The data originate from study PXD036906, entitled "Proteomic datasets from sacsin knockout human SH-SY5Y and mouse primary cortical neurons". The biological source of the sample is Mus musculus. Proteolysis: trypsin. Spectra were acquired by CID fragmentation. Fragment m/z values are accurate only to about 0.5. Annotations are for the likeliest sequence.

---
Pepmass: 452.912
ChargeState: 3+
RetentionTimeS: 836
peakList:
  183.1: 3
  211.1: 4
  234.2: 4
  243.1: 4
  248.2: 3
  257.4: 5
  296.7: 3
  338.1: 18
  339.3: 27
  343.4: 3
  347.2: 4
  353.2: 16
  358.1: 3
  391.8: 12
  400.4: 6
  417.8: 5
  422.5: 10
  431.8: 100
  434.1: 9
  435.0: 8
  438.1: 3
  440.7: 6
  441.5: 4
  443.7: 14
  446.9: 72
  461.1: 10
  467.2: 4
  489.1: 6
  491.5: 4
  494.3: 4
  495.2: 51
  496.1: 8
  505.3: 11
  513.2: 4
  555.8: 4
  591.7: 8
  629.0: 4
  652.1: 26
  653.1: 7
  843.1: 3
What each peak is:
y4: 489.1
y5 +Y: 652.1
y7^2 +PL: 431.8
b2 +[TMT6plex]-QH: 495.2
b2^2: 248.2
b3^2 +P: 296.7
b4^2 +L: 353.2
b8^2: 591.7
y7-H2O^2: 422.5
a2: 467.2
parent-H2O^3: 446.9
b2 isotope: 496.1
y5 isotope: 653.1
Top candidate: [TMT6plex]-QHPLYNAER
Posterior probability: 99%
Other candidates: n/a
Chemical formula: C57[13C]4H94N17[15N]O17; Calculated mass: 1355.7149 Da; Share of listed intensity explained: 63%; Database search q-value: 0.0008; Taxon: Mus musculus; Neutral mass: 1355.714 Da; Order not fixed by the main ion series: Q1-H2, N6-E8